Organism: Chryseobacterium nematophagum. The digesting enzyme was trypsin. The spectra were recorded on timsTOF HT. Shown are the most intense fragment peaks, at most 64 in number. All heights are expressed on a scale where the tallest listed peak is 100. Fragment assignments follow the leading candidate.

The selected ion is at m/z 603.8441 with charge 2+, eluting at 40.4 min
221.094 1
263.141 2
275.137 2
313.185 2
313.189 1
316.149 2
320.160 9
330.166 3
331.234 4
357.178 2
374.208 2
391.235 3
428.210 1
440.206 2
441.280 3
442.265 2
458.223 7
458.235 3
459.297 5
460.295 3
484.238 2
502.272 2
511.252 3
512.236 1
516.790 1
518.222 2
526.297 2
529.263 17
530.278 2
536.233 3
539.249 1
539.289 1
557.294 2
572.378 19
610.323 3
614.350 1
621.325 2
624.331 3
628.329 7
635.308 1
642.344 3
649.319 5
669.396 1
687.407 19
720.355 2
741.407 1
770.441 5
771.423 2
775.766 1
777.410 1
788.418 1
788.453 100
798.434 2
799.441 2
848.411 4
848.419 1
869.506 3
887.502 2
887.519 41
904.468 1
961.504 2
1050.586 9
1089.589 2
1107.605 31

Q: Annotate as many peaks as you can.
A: 788.453 y7, 887.519 y8, 1107.605 y10, 687.407 y6, 572.378 y5, 1050.586 y9, 320.160 b3, 458.223 int(TDLQ), 770.441 y7-H2O, 459.297 y4, 331.234 y3, 869.506 y8-H2O, 441.280 y4-H2O, 330.166 int(TDL), 263.141 int(YV), 442.265 y4-NH3, 357.178 int(DLQ), 1089.589 y10-H2O, 771.423 y7-NH3, 502.272 b5-H2O, 316.149 int(VTD), 313.189 int(LQA), 516.790 y9-H2O²⁺, 221.094 int(GY), 635.308 b6, 669.396 y6-H2O

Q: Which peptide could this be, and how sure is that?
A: VGYVTDLQALK (near certain, 99%)

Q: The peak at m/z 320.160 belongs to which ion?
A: Ion: b3. m/z: 320.160. Corresponds to the first 3 residues (VGY), charge 1+.